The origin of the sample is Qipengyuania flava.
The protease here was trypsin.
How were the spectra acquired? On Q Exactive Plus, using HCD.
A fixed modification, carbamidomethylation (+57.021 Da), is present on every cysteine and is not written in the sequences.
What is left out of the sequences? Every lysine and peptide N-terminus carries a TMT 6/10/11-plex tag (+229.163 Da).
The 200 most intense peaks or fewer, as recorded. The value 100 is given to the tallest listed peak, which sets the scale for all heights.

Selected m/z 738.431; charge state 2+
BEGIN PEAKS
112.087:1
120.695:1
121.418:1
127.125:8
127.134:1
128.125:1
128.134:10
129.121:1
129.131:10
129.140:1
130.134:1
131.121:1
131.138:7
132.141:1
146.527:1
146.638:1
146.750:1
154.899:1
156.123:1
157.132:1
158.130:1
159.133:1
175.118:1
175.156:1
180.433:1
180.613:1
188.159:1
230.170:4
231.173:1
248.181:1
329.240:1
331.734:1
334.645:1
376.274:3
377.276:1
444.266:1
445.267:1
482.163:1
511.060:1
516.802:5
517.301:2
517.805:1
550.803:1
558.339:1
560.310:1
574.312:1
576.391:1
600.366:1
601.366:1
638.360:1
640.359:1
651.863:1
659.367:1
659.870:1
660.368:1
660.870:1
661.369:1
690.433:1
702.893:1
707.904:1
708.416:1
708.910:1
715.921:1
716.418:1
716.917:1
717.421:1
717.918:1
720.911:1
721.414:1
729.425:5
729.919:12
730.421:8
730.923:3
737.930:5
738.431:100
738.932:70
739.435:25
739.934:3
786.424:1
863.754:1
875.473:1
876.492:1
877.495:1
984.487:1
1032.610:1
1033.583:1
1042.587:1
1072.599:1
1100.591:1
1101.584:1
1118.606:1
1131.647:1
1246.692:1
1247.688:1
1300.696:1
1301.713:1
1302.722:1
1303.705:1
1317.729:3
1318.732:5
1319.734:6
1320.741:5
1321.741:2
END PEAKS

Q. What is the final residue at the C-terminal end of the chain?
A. Lysine, K.

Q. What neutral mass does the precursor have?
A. Evaluating 2 × (m/z − 1.00728) gives 1474.847 Da.

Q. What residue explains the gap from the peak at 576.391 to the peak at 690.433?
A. Delta = 114.042; match: asparagine (N) (residue mass 114.043).

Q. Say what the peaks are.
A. y1 +K = 376.274, y3 +TV = 576.391, y4 +N = 690.433, y6 +GE = 876.492, y7 +R = 1032.610, y7++ = 516.802, y8++ +D = 574.312, b1 +V = 329.240, b2 +D = 444.266, b3 +R = 600.366, b5 +GE = 786.424, b8 +NTV = 1100.591, b8++ = 550.803, b4-NH3 = 640.359, b7-NH3 = 984.487, a8 = 1072.599, p-H2O++ = 729.425, p-NH3++ = 729.919, p++ = 738.431, imm R-NH3 = 112.087, tag ion = 230.170, tag reporter = 127.125, tag reporter = 127.134, tag reporter = 128.125, tag reporter = 128.134, tag reporter = 129.131, tag reporter = 129.140, tag reporter = 130.134, tag reporter = 131.138, tag reporter isotope = 132.141, tag ion isotope = 231.173, y1 isotope = 377.276, b2 isotope = 445.267, y7++ isotope = 517.301, y7++ 2nd isotope = 517.805, b3 isotope = 601.366, p-NH3++ isotope = 730.421, p-NH3++ 2nd isotope = 730.923, p++ isotope = 738.932, p++ 2nd isotope = 739.435, p++ 3rd isotope = 739.934, y6 isotope = 877.495

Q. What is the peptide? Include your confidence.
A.
* VDRGENTVK	99%